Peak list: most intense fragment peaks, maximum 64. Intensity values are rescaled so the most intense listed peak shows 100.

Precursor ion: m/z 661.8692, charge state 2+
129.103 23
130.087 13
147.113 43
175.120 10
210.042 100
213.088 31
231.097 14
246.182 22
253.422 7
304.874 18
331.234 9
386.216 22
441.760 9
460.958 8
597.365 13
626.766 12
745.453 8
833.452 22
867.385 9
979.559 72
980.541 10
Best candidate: ETLPHKEEIVK (99%)
Precursor error: -0.2 ppm; From protein: Uncharacterized RNA methyltransferase YfjO (yfjO, O31545); Position in protein: 230-240; Neutral mass: 1321.724 Da; Stretches of unproven order: E1-T2, K6-I9
Fragment matches:
m/z 147.11: y1
m/z 246.18: y2
m/z 745.45: y6
m/z 441.76: y7(2+)
m/z 979.56: y8
m/z 231.10: b2
m/z 129.10: y1-H2O
m/z 130.09: y1-NH3
m/z 213.09: b2-H2O

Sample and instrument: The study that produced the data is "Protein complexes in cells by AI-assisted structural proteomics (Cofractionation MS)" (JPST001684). Organism: Bacillus subtilis subsp. subtilis str. 168. Recorded for this sample: strain: 168. Cleaved with trypsin. MS used: Q Exactive.